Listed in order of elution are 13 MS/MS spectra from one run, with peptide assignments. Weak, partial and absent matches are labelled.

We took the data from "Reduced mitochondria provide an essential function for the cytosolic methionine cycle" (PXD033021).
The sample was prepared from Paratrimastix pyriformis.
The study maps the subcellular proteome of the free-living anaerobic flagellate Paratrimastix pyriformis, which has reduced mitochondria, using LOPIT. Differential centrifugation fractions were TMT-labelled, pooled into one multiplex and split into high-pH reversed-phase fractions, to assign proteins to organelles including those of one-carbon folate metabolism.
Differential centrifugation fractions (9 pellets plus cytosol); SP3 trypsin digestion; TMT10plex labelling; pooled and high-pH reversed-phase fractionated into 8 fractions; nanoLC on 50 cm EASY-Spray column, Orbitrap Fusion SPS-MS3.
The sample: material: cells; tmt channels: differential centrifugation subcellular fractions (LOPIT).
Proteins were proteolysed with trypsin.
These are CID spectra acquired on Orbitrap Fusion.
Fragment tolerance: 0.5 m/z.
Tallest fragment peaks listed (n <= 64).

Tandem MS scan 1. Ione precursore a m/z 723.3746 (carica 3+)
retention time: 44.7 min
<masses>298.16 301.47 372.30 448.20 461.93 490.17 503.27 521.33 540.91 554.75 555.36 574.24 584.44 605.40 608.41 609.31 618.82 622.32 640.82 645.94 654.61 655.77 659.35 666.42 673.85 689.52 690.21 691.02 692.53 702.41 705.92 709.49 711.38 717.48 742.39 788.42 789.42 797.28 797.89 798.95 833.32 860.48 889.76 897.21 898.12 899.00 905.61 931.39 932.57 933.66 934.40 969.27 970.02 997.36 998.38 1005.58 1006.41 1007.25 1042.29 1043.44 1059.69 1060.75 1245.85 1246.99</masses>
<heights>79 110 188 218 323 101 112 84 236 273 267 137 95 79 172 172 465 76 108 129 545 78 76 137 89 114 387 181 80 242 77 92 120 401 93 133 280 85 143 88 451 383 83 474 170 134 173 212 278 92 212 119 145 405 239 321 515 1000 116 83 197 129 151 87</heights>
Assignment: (+229.16)-AAPRPAEGEQAASQAQAER with an M+1 precursor
Match confidence: confident
Protein: AAA ATPase midasin (PAPYR_4090, A0ABQ8UKG5) | Position in protein: 5886-5904
Ion assignments: {"b2": 372.30, "b7++": 461.93, "y4": 503.27, "y10-H2O++": 521.33, "b9++": 554.75, "y5": 574.24, "b4-NH3": 608.41, "b10++": 618.82, "b11++": 654.61, "b12++": 690.21, "y6": 702.41, "parent-H2O+++": 717.48, "b14-H2O++": 788.42, "y7": 789.42, "b15++": 833.32, "y8": 860.48, "b16++": 897.21, "y9": 931.39, "b17++": 932.57, "b18++": 997.36, "y10": 1059.69, "y10 isotope": 1060.75}

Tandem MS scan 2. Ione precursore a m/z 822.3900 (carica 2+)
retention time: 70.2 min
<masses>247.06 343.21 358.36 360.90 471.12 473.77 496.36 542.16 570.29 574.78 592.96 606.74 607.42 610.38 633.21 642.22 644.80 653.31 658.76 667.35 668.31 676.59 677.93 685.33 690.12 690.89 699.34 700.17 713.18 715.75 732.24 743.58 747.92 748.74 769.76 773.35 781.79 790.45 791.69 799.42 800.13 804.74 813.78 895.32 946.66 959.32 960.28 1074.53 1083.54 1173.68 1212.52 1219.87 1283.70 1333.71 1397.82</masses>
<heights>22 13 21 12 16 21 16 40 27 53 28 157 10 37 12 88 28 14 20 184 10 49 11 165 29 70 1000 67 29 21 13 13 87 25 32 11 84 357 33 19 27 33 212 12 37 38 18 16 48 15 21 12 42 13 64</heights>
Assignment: (+229.16)-QLVDNM(+15.99)HEANPM
Match confidence: confident
Protein: Pyruvate, phosphate dikinase (PPDK, A0SNX6) | Position in protein: 645-656
Ion assignments: {"y2": 247.06, "b1": 358.36, "b3": 570.29, "b8++": 606.74, "b9++": 642.22, "b4-H2O": 667.35, "b4": 685.33, "b10++": 699.34, "b11++": 747.92, "b6": 946.66, "y8": 959.32, "y8 isotope": 960.28, "b7": 1083.54, "b8": 1212.52, "b9": 1283.70, "b10": 1397.82}

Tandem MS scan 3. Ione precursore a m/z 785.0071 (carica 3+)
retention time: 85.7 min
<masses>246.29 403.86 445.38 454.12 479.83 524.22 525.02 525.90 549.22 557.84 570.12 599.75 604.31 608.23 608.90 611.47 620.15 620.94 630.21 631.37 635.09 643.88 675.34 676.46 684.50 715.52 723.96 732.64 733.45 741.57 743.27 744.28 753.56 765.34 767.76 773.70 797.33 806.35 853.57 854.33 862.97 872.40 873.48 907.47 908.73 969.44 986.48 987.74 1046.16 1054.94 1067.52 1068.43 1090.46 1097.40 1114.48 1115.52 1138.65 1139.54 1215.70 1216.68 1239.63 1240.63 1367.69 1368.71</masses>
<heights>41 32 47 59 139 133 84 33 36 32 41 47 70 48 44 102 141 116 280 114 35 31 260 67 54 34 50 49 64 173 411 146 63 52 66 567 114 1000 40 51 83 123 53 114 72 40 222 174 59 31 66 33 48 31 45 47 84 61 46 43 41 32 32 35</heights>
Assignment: (+229.16)-C(+57.02)DVAMTC(+57.02)ATQNELN(-17.03)GDDAR
Match confidence: likely
Ion assignments: {"y2": 246.29, "y10++": 557.84, "b3": 604.31, "y11++": 608.23, "b9-H2O++": 611.47, "b9++": 620.15, "y6": 630.21, "y6 isotope": 631.37, "y12++": 643.88, "b4": 675.34, "b4 isotope": 676.46, "b10++": 684.50, "y13++": 723.96, "b11++": 741.57, "y7": 743.27, "y7 isotope": 744.28, "y14-H2O++": 765.34, "b12-H2O++ or b12-NH3++": 797.33, "b5": 806.35, "y8": 872.40, "y8 isotope": 873.48, "b6": 907.47, "y9-NH3": 969.44, "y9": 986.48, "b7": 1067.52, "b7 isotope": 1068.43, "y10": 1114.48, "b8": 1138.65, "b8 isotope": 1139.54, "b9": 1239.63, "b9 isotope": 1240.63, "b10": 1367.69, "b10 isotope": 1368.71}

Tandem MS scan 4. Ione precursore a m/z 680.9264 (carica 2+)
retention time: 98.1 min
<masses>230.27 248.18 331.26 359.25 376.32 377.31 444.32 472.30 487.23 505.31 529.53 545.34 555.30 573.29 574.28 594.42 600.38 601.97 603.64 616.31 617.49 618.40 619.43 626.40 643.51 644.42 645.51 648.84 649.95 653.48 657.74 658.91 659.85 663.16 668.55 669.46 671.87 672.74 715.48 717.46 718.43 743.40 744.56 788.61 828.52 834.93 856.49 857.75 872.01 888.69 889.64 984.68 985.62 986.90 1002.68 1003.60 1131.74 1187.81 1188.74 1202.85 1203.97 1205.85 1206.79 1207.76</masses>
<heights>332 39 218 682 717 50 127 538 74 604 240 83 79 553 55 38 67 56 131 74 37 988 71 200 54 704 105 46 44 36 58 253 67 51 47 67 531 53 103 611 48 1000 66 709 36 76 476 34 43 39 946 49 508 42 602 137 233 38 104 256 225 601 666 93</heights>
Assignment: (+229.16)-ELTAVIQ(+0.98)K(+229.16)
Match confidence: confident
Protein: 40S ribosomal protein S3 (PAPYR_4798, A0ABQ8ULE9) | Position in protein: 70-77
Ion assignments: {"a1": 331.26, "b1": 359.25, "y1": 376.32, "y1 isotope": 377.31, "a2": 444.32, "b2": 472.30, "y2-H2O": 487.23, "y2": 505.31, "a3": 545.34, "b3-H2O": 555.30, "b3": 573.29, "b3 isotope": 574.28, "y3-H2O": 600.38, "y3": 618.40, "y3 isotope": 619.43, "b4-H2O": 626.40, "b4": 644.42, "b4 isotope": 645.51, "parent-H2O++": 671.87, "a5": 715.48, "y4": 717.46, "y4 isotope": 718.43, "b5": 743.40, "b5 isotope": 744.56, "y5": 788.61, "a6": 828.52, "b6": 856.49, "y6": 889.64, "y7-H2O": 984.68, "b7": 985.62, "y7": 1002.68, "y7 isotope": 1003.60}

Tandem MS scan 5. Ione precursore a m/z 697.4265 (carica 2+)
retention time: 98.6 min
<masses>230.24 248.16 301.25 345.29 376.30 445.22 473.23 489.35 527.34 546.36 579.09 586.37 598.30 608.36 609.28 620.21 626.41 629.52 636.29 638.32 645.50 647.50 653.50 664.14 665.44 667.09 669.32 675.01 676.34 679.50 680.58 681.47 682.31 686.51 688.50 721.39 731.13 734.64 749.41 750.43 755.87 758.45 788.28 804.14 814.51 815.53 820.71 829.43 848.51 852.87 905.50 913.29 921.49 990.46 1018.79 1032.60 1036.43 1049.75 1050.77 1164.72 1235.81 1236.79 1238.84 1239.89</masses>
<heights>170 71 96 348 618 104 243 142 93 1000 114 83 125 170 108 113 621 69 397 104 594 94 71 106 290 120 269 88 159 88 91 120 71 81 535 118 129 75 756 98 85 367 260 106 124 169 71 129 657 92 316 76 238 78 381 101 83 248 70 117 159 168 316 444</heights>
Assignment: (+229.16)-N(+0.98)QYLVGIK(+229.16)
Match confidence: confident
Protein: Ribosomal protein L15 (PAPYR_7334, A0ABQ8UDB3) | Position in protein: 84-91
Ion assignments: {"b1": 345.29, "y1": 376.30, "a2": 445.22, "b2": 473.23, "y2": 489.35, "y3": 546.36, "a3": 608.36, "b3": 636.29, "y4": 645.50, "parent-H2O++": 688.50, "a4": 721.39, "b4": 749.41, "b4 isotope": 750.43, "y5": 758.45, "b5": 848.51, "b6": 905.50, "y6": 921.49, "a7": 990.46, "y7-NH3": 1032.60, "y7": 1049.75, "y7 isotope": 1050.77}

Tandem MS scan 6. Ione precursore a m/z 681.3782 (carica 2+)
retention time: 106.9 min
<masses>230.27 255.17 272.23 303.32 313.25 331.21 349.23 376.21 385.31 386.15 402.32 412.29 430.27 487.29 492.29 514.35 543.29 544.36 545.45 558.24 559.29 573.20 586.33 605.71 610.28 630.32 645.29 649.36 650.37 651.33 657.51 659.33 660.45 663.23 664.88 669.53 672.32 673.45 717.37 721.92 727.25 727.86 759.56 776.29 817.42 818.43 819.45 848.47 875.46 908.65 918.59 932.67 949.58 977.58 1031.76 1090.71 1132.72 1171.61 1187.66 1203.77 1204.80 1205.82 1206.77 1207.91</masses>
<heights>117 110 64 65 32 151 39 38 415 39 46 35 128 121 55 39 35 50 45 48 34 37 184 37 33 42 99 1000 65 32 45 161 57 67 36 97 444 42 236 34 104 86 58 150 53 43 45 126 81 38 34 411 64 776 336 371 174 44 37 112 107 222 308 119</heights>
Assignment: (+229.16)-TVGVMMELPR
Match confidence: confident
Ion assignments: {"y2-NH3": 255.17, "y2": 272.23, "a1": 303.32, "b1": 331.21, "y3": 385.31, "y3 isotope": 386.15, "a2": 402.32, "b2-H2O": 412.29, "b2": 430.27, "b3": 487.29, "y4": 514.35, "b4": 586.33, "y5": 645.29, "parent-H2O++": 672.32, "b5": 717.37, "y6": 776.29, "b6": 848.47, "y7": 875.46, "y8": 932.67, "a7": 949.58, "b7": 977.58, "y9": 1031.76, "b8": 1090.71, "b9": 1187.66}

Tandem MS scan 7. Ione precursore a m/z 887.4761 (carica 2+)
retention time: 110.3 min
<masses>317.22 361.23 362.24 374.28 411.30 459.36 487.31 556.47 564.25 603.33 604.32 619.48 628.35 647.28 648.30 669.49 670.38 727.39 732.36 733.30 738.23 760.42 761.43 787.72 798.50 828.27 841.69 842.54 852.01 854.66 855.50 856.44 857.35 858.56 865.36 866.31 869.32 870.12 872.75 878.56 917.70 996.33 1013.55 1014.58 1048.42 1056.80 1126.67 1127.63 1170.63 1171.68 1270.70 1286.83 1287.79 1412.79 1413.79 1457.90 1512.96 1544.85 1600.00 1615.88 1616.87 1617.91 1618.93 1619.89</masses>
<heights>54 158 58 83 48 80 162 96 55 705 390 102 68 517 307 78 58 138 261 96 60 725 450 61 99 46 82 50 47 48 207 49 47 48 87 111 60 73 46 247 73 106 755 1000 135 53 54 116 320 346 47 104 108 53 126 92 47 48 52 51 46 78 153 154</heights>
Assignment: (+229.16)-SGLC(+57.02)LPPTDLEVSR with an M+1 precursor
Match confidence: confident
Protein: ATP-dependent RNA helicase TDRD9 (PAPYR_10848, A0ABQ8U524) | Position in protein: 818-831
Ion assignments: {"b1": 317.22, "y3": 361.23, "b2": 374.28, "a3": 459.36, "b3": 487.31, "y5": 603.33, "a4": 619.48, "b4": 647.28, "a5": 732.36, "b5": 760.42, "b5 isotope": 761.43, "y9": 1013.55, "y10": 1126.67, "b9": 1170.63, "y11": 1286.83, "b11": 1412.79}

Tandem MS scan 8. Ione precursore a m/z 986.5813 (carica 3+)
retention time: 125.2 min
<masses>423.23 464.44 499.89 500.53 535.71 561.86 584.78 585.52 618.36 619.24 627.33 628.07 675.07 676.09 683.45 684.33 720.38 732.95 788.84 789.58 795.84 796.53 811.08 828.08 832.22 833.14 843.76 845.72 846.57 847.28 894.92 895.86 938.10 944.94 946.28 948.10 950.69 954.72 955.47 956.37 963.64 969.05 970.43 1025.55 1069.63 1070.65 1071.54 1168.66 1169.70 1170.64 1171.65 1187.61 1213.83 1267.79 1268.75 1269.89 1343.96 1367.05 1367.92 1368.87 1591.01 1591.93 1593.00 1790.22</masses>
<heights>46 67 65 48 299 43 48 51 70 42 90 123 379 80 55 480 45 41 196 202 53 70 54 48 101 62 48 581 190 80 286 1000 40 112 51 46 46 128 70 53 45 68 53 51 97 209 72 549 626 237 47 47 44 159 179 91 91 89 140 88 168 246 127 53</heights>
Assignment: (+229.16)-K(+229.16)PATAAAPSLPLLVPDQTAAAELPR with an M+1 precursor
Match confidence: confident
Protein: Uncharacterized protein (PAPYR_5486, A0ABQ8UMM6) | Position in protein: 46-70
Ion assignments: {"b5++": 464.44, "b6++": 499.89, "b7++": 535.71, "y11++": 584.78, "y5": 585.52, "b9++": 627.33, "b10-H2O++": 675.07, "b10++ or b2": 684.33, "b12++": 788.84, "b13++": 845.72, "b14++": 894.92, "y18++": 944.94, "b7": 1069.63, "y11": 1168.66, "y12": 1267.79, "b10": 1367.05, "y15": 1591.01}

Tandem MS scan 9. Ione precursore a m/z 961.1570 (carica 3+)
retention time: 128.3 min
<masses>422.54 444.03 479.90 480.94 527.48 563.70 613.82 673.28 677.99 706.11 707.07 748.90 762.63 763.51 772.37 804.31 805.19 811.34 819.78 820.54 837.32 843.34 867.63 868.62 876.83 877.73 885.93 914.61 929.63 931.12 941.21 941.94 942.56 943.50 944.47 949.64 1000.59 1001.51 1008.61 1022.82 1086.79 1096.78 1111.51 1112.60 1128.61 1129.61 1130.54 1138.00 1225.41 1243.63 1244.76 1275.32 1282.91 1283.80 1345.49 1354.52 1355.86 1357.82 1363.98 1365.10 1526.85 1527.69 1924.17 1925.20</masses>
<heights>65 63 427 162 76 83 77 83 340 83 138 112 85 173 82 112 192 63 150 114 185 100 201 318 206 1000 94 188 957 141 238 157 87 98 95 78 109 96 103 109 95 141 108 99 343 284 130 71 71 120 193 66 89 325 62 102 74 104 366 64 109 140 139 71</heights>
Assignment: (+229.16)-SPLC(+57.02)RDPVAEGLLDQYFQQTSAR with an M+1 precursor
Match confidence: probable
Not ruled out: (+229.16)-SPLC(+57.02)RDPVAEGLLDQ(+0.98)YFQQTSAR [unlikely]
A deamidated peptide is hard to tell from a heavier isotope of the unmodified one.
Protein: Phosphoglucomutase (PAPYR_2084, A0ABQ8UQT0) | Position in protein: 200-222
Ion assignments, taking the likeliest candidate: {"b5++": 422.54, "b6++": 479.90, "b3": 527.48, "y6-NH3": 673.28, "b10++": 677.99, "y7": 837.32, "b5": 843.34, "b14++": 876.83, "b15++": 941.21, "y8": 1000.59, "b16++": 1022.82, "y9-NH3": 1111.51, "y9": 1128.61, "y9 isotope": 1129.61, "y10": 1243.63, "y22++": 1282.91, "b10": 1354.52, "y13": 1526.85}

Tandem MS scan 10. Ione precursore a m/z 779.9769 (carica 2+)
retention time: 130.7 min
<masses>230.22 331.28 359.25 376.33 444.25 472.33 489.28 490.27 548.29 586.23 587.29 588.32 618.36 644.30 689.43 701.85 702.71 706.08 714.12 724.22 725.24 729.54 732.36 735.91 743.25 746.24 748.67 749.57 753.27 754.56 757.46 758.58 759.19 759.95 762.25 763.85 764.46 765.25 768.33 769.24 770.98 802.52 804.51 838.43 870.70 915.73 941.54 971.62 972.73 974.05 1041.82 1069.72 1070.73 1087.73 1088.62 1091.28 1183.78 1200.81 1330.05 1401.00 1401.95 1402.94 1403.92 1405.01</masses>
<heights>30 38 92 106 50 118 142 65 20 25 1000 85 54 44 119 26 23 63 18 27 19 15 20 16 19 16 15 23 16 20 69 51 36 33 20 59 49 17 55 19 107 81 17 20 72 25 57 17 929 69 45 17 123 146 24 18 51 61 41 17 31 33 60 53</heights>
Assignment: (+229.16)-ELN(+0.98)GLLAEIK(+229.16)
Match confidence: confident
Protein: VWFA domain-containing protein (PAPYR_6482, A0ABQ8UMG1) | Position in protein: 369-378
Ion assignments: {"a1": 331.28, "b1": 359.25, "y1": 376.33, "a2": 444.25, "b2": 472.33, "y2": 489.28, "b3": 587.29, "b3 isotope": 588.32, "y3": 618.36, "b4": 644.30, "y4": 689.43, "b5": 757.46, "parent-H2O++": 770.98, "y5": 802.52, "y6": 915.73, "b7": 941.54, "y7": 972.73, "y8-H2O": 1069.72, "b8 or y8-NH3": 1070.73, "y8": 1087.73, "y8 isotope": 1088.62, "y9": 1200.81}

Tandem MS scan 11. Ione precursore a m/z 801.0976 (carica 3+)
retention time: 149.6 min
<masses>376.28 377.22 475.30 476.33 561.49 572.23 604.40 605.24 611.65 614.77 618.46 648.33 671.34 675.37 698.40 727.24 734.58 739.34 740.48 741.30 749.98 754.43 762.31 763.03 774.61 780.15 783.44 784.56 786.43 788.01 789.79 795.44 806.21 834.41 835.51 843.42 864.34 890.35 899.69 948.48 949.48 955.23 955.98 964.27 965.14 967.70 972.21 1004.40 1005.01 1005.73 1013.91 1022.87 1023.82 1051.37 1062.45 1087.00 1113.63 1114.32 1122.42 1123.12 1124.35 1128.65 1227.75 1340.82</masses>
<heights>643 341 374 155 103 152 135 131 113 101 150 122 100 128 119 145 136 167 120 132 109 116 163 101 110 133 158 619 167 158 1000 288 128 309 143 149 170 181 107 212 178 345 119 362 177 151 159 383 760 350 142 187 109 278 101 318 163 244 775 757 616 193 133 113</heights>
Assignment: (+229.16)-AGTIFDNIIVANDMAEVK(+229.16) and a sodium ion in place of a proton (+21.982 Da), position not fixed by the fragments
Match confidence: probable
Protein: Calnexin 1 (PAPYR_8154, A0ABQ8UFE8) | Position in protein: 362-379
Ion assignments: {"y1": 376.28, "y2": 475.30, "y2 isotope": 476.33, "b4": 572.23, "y3": 604.40, "y9++": 614.77, "y10++": 671.34, "y4": 675.37, "y11++": 727.24, "y12++": 784.56, "b6": 834.41, "b6 isotope": 835.51, "b15++": 899.69, "b7": 948.48, "b16-H2O++": 955.23, "b16++": 964.27, "y15++": 972.21, "b17-H2O++": 1004.40, "y17++": 1051.37, "y8": 1128.65, "y9": 1227.75, "y10": 1340.82}

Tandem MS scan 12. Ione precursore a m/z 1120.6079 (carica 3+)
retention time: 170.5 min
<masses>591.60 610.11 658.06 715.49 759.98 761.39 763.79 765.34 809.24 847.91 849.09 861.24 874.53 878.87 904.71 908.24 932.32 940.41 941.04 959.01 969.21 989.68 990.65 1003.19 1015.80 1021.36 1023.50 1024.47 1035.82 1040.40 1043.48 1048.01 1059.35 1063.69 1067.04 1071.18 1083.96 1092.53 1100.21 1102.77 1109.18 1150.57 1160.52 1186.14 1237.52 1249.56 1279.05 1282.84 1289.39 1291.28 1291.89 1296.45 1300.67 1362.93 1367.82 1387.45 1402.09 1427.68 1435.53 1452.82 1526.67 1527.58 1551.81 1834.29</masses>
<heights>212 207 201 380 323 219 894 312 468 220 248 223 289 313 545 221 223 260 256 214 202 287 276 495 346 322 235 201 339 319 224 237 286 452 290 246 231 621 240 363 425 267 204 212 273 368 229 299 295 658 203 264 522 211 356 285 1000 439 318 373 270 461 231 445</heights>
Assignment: (+229.16)-IFHEEQFGPIVPIAVYNSVQTPLDFIR with an M+1 precursor
Match confidence: confident
Protein: Succinate-semialdehyde dehydrogenase, mitochondrial (PAPYR_4398, A0ABQ8UMG2) | Position in protein: 430-456
Ion assignments: {"b9++": 658.06, "b11++": 763.79, "y7": 861.24, "b14++": 904.71, "y8": 989.68, "y18++": 1023.50, "b16++": 1035.82, "b17++": 1092.53, "y20++": 1100.21, "b7": 1160.52, "b19++": 1186.14, "y22++": 1237.52, "b20++": 1249.56, "y11": 1289.39, "b21-H2O++": 1291.28, "b9-H2O": 1296.45, "b21++": 1300.67, "b10": 1427.68, "y25++": 1435.53, "y12": 1452.82, "b11": 1526.67, "y13": 1551.81}

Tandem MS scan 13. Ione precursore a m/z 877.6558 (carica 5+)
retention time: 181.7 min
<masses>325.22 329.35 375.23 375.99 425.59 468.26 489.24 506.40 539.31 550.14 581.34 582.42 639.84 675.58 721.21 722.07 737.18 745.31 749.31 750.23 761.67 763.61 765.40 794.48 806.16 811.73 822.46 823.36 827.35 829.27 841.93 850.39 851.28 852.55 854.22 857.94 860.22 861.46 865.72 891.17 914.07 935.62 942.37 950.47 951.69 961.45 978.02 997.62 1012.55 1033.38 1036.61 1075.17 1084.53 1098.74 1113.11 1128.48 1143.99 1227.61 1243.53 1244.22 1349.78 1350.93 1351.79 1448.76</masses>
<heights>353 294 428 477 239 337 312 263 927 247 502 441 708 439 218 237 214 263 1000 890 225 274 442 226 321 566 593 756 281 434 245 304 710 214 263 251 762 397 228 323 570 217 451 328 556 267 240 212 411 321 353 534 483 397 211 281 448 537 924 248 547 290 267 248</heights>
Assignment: (+229.16)-VPLPEGLDLDAPINPQPPEDDFAMAQGDITFTPAPPVLR with an M+1 precursor
Match confidence: probable
Protein: AP-3 complex subunit delta (PAPYR_1973, A0ABQ9YMM5) | Position in protein: 774-812
Ion assignments: {"y7++": 375.23, "b3": 539.31, "y5": 581.34, "y7": 749.31, "b5": 765.40, "a6": 794.48, "b6": 822.46, "y8": 850.39, "y16++": 857.94, "b7": 935.62, "y9": 997.62, "y10": 1098.74, "y23++": 1243.53, "b11": 1349.78, "b11 isotope": 1350.93}